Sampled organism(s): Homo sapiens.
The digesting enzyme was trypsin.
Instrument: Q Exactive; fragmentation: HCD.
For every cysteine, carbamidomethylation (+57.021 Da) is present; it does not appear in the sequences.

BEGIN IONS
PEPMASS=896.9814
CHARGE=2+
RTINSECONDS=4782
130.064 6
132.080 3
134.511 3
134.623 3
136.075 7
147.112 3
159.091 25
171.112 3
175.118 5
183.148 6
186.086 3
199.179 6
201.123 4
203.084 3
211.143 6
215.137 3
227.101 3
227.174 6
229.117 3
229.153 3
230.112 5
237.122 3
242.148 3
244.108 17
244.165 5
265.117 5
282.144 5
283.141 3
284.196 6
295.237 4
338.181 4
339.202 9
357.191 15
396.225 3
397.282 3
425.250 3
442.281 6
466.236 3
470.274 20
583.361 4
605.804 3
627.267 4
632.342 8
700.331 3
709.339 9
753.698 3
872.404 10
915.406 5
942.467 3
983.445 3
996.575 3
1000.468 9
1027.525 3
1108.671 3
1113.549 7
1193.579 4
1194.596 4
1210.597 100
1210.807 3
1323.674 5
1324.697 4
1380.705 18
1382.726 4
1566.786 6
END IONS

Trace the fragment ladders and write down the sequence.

The neutral mass of the precursor (m/z 896.9814, 2+) is 1791.948 Da.

y-ion series, C-terminus onward, starting at 19.018 (water plus a proton):
y1 175.118: +156.100 = R
y2 338.181: +163.063 = Y
y3 466.236: +128.055 = Q
y5 709.339: +243.103 = a gap, perhaps D + K, or D + Q, or E + N, or G + W
y6 872.404: +163.065 = Y
y7 1000.468: +128.064 = Q
y8 1113.549: +113.081 = L/I
y9 1210.597: +97.048 = P
y10 1323.674: +113.077 = L/I
y11 1380.705: +57.031 = G
y12 1566.786: +186.081 = W
Intact peptide (MH+) less the final y ion: 226.17 = maybe L/I + L/I

b-ion series, N-terminus onward, starting at 1.007 (a proton):
b2 227.174: +226.167 = maybe L/I + L/I
b4 470.274: +243.100 = a gap, perhaps D + Q, or E + N, or G + W
b5 583.361: +113.087 = L/I

From these steps alone: [226.167]WGLPLQY[243.103]QYR. Mass does not tell L from I, so L stands for either.

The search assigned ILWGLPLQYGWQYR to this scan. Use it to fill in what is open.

226.167: IL, 226.168 by calculation
243.103: GW, 243.101 by calculation
The peptide's calculated mass is 1791.946 Da.

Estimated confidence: 99%
Peaks accounted for:
y9 1210.60
immonium W 159.09
b4 470.27
y11 1380.71
internal WG 244.11
internal LWG 357.19
y6 872.40
y5 709.34
internal PLQ 339.20
y7 1000.47
y8 1113.55
immonium Y 136.08
internal LP-CO 183.15
y12 1566.79
b2 227.17
a2 199.18
internal LP 211.14
a4 442.28
y10 1323.67
y1 175.12
y2 338.18
y9-NH3 1193.58
b5 583.36
internal GL 171.11
internal LQ 242.15
y7-NH3 983.45
y3 466.24
y9^2 605.80